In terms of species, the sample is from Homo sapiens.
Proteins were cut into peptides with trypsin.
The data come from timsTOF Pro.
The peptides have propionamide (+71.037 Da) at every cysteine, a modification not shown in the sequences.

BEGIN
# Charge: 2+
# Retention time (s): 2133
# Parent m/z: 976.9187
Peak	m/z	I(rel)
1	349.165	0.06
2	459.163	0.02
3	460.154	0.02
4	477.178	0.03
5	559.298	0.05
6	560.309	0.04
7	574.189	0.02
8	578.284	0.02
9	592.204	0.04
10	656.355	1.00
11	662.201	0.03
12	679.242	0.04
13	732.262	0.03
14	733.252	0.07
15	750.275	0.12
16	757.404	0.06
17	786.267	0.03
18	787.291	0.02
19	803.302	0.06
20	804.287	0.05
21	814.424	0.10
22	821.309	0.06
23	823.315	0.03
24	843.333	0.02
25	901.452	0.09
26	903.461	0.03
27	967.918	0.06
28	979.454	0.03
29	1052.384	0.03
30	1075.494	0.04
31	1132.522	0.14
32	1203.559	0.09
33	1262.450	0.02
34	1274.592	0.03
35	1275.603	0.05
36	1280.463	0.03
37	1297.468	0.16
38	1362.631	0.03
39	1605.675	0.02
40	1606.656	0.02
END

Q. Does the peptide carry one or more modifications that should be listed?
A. No reportable modification.

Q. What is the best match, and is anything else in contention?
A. {"GNSSMDSAAGCSGTPPICR": "99%"}

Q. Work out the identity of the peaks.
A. y2+ 349.165 | y4+ 559.298 | y5+ 656.355 | y6+ 757.404 | y7+ 814.424 | y8+ 901.452 | y9+ 1075.494 | y10+ 1132.522 | y11+ 1203.559 | y12+ 1274.592 | b5+ 477.178 | b6+ 592.204 | b7+ 679.242 | b8+ 750.275 | b9+ 821.309 | b11+ 1052.384 | b14+ 1297.468 | b5-H2O+ 459.163 | b5-NH3+ 460.154 | b6-H2O+ 574.189 | b7-NH3+ 662.201 | b8-H2O+ 732.262 | b8-NH3+ 733.252 | b9-H2O+ 803.302 | b9-NH3+ 804.287 | b14-NH3+ 1280.463 | precursor-H2O++ 967.918 | y12+ isotope 1275.603